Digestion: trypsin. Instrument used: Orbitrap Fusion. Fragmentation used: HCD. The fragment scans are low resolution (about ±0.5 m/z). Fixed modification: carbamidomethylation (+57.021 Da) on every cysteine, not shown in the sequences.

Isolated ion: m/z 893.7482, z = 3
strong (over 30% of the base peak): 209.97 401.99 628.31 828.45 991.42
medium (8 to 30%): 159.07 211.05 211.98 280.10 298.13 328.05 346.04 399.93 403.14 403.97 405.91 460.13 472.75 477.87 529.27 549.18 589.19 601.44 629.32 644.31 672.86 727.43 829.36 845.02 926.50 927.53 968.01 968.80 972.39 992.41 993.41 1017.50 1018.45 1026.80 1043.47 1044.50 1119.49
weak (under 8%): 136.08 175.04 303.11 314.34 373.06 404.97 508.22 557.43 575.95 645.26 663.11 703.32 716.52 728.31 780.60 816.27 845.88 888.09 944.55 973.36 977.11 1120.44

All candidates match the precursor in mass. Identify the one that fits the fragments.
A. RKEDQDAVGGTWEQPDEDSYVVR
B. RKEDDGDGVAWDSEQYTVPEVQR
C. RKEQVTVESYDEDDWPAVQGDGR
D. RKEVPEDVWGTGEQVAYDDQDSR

Best fit: B
Ion matches (b and y): 3 for A, 22 for B, 5 for C and 3 for D.

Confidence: very strong, 99%
Fragment matches: 136.08 is immonium Y, 159.07 is immonium W, 175.04 is y1, 303.11 is y2, 477.87 is b13+++ or b9-H2O++, 529.27 is b4, 628.31 is y5, 629.32 is y5 isotope, 644.31 is b5, 672.86 is b12++, 716.52 is b13++, 727.43 is y6, 728.31 is y6 isotope, 816.27 is b7, 828.45 is y7, 829.36 is y7 isotope, 845.02 is b15++, 926.50 is b16++, 968.01 is b17-H2O++, 972.39 is b9, 973.36 is b9 isotope, 977.11 is b17++, 991.42 is y8, 992.41 is y8 isotope, 1017.50 is b18-H2O++, 1026.80 is b18++, 1043.47 is b10, 1044.50 is b10 isotope, 1119.49 is y9